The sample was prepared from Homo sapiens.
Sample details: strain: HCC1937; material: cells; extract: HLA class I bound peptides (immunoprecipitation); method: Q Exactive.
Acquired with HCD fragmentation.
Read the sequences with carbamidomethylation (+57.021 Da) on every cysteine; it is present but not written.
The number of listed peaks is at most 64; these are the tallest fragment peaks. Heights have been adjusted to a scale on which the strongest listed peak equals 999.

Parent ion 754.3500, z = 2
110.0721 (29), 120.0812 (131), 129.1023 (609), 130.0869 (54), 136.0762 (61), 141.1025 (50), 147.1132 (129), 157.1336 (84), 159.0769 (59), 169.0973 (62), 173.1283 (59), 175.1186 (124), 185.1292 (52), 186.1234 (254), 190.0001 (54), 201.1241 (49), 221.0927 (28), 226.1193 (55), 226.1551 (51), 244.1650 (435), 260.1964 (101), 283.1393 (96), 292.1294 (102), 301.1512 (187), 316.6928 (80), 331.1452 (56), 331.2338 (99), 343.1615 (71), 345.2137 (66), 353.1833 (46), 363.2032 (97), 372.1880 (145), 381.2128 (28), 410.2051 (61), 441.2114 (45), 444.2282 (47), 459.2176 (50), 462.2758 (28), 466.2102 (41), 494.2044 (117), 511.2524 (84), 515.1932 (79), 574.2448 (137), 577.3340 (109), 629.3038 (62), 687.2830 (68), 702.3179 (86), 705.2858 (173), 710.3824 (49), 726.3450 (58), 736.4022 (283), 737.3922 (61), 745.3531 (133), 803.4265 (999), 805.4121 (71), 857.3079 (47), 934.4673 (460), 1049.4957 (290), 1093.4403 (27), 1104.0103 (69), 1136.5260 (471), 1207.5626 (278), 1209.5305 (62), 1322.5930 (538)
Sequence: GKN(deam)ASDMPETITSR
Confidence in the match: 90%
Monoisotopic mass: 1506.6984 Da | Precursor error: -8.6 ppm | Backbone bonds with an ion: 9 of 13 | From protein: Signal peptide peptidase (HM13, Q8TCT9) | Residues the ladder does not order: G1-K2, P8-E9, T10-I11, T12-S13
Peaks accounted for:
  159.0769 internal AS
  169.0973 b2-NH3
  175.1186 y1
  186.1234 b2
  283.1393 b3-H2O
  301.1512 b3
  363.2032 y3
  372.1880 b4
  441.2114 b5-H2O
  459.2176 b5
  574.2448 b6
  577.3340 y5
  687.2830 b7-H2O
  705.2858 b7
  745.3531 precursor-H2O++
  803.4265 y7
  934.4673 y8
  1049.4957 y9
  1136.5260 y10
  1207.5626 y11
  1322.5930 y12